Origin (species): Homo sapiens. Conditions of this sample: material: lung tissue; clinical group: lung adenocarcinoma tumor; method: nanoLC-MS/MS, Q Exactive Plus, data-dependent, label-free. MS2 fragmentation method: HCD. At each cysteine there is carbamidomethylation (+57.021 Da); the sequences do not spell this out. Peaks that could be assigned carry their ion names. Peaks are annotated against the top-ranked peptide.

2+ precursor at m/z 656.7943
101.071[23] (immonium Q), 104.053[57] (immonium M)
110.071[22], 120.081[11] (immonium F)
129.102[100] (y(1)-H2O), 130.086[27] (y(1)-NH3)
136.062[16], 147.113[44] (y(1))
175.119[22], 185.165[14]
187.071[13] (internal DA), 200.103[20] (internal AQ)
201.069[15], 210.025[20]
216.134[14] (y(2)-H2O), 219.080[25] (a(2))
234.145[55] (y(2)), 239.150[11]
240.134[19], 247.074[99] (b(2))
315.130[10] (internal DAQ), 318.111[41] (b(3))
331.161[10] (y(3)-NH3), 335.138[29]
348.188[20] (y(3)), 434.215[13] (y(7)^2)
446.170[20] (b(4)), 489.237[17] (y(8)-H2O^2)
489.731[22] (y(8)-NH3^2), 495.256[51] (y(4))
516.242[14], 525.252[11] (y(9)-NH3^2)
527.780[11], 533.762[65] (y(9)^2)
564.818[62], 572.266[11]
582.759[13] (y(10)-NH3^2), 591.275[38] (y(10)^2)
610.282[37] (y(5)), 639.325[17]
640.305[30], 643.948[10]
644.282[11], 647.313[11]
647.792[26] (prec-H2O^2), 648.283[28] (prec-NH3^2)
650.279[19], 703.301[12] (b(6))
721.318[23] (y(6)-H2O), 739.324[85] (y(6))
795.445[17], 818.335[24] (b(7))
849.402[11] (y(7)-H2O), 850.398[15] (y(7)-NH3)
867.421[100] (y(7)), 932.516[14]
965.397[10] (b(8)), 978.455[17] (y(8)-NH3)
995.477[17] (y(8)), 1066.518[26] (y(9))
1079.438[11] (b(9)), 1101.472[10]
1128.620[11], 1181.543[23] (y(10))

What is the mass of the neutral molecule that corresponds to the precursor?
First m/z − 1.00728, then × 2: 1311.574 Da.

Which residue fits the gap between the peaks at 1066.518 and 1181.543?
gap=115.025; residue=aspartate (D); residue mass=115.027

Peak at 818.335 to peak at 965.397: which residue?
The observed gap, 147.062, agrees with the residue mass of phenylalanine (F), 147.068.

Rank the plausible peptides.
MDAQKEDFNSK - confident

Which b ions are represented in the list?
b2, b3, b4, b6, b7, b8 and b9.

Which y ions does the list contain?
y1, y2, y3, y4, y5, y6, y7, y8, y9 and y10.